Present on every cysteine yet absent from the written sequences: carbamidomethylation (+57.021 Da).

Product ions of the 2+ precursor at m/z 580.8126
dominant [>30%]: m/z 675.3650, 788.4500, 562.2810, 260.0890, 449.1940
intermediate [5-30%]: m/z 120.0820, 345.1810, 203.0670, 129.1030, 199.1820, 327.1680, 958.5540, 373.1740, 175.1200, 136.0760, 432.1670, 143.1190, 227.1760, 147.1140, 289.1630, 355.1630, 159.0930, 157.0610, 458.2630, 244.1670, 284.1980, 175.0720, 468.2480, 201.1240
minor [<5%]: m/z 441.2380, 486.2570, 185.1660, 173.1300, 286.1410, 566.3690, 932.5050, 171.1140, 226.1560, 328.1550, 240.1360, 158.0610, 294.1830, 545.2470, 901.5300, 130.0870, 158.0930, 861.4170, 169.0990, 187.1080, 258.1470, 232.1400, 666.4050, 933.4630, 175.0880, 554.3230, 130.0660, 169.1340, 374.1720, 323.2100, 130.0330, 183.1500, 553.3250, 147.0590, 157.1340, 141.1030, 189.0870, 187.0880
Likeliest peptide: SDGLLLLCGGR
Match confidence: confident
Close rivals: -
Modified residues: only the fixed ones | Elemental formula: C48H85N15O16S | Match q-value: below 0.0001 | Precursor neutral mass: 1159.611 Da | Stretches of unproven order: S1-D2
Identified fragments: 143.12: int(GL-CO) | 158.09: y1-NH3 | 171.11: int(GL) | 175.07: a2 | 175.12: y1 | 199.18: int(LL-CO) | 203.07: b2 | 227.18: int(LL) | 232.14: y2 | 260.09: b3 | 284.20: int(GLL) | 286.14: int(DGL) | 289.16: y3 | 345.18: a4 | 355.16: b4-H2O | 373.17: b4 | 432.17: y4-NH3 | 449.19: y4 | 458.26: a5 | 468.25: b5-H2O | 486.26: b5 | 545.25: y5-NH3 | 562.28: y5 | 675.37: y6 | 788.45: y7 | 901.53: y8 | 958.55: y9

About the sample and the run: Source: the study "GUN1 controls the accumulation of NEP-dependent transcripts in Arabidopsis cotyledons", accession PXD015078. Source species: Arabidopsis thaliana. Recorded for this sample: strain: Col-0; genotype: wild type; material: seedlings (cotyledons); treatment: lincomycin; time: 6 days after sowing; extract: soluble protein fraction. For digestion, trypsin was used. Recorded on Q Exactive.